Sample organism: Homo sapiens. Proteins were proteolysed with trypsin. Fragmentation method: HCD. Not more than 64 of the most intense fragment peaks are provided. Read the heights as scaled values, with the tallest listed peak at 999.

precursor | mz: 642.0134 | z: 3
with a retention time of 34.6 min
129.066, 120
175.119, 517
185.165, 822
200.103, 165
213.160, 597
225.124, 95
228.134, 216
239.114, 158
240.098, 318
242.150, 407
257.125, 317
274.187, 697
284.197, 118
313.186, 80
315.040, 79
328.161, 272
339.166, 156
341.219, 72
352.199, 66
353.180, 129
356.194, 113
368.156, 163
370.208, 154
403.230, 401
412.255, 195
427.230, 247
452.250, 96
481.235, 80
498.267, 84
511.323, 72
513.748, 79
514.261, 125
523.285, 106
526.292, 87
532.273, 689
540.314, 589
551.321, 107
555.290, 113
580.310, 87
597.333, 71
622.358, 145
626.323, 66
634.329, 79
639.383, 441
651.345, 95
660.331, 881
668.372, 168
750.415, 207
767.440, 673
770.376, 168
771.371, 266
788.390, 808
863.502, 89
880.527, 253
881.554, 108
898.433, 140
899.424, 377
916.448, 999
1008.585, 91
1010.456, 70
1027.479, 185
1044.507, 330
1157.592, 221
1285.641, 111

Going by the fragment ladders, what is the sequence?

The neutral mass calculated from the precursor m/z 642.0134 and charge 3+ is 1923.018 Da.

y ions: C-terminus first, starting mass water plus a proton (19.018):
y1 175.119: +156.101 = R
y2 274.187: +99.068 = V
y3 403.230: +129.043 = perhaps E
y4 532.273: +129.043 = E
y5 660.331: +128.058 = Q
y6 788.390: +128.059 = Q
y7 916.448: +128.058 = Q
y8 1044.507: +128.059 = Q
y9 1157.592: +113.085 = L/I
y10 1285.641: +128.049 = Q
The last y ion falls 638.38 short of MH+, which corresponds to a gap that this step does not resolve

b-ion series, N-terminus onward, starting at 1.007 (a proton):
b2 213.160: +212.153 = possibly L/I + V (order not shown)
b3 284.197: +71.037 = A
b4 412.255: +128.058 = Q
b5 540.314: +128.059 = Q
b6 639.383: +99.069 = V
b7 767.440: +128.057 = Q
b8 880.527: +113.087 = L/I
b9 1008.585: +128.058 = Q

Partial sequence: (212.153 Da)AQQVQLQQQQE(129.043 Da)VR. Read L as L or I.

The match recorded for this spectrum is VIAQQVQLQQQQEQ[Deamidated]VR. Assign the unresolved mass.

212.153 Da is VI, whose residues add up to 212.152.
129.043 Da is Q[Deamidated], whose residues add up to 129.043.
Calculated mass 1923.017 Da; observed 1923.018 Da.

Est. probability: 99%
Peak annotations: 175.119 [y1]; 185.165 [a2]; 200.103 [internal AQ]; 213.160 [b2]; 228.134 [internal QV]; 242.150 [internal QL]; 257.125 [internal QQ]; 274.187 [y2]; 284.197 [b3]; 313.186 [internal IAQ]; 328.161 [internal AQQ]; 341.219 [internal VQL]; 356.194 [internal QQV]; 370.208 [internal QLQ]; 403.230 [y3]; 412.255 [b4]; 427.230 [internal AQQV]; 498.267 [internal QLQQ]; 513.748 [y8-H2O++]; 514.261 [y4-H2O]; 523.285 [b5-NH3]; 532.273 [y4]; 540.314 [b5]; 622.358 [b6-NH3]; 634.329 [y10-H2O++]; 639.383 [b6]; 660.331 [y5]; 750.415 [b7-NH3]; 767.440 [b7]; 770.376 [y6-H2O]; 771.371 [y6-NH3]; 788.390 [y6]; 863.502 [b8-NH3]; 880.527 [b8]; 898.433 [y7-H2O]; 899.424 [y7-NH3]; 916.448 [y7]; 1008.585 [b9]; 1027.479 [y8-NH3]; 1044.507 [y8]; 1157.592 [y9]; 1285.641 [y10]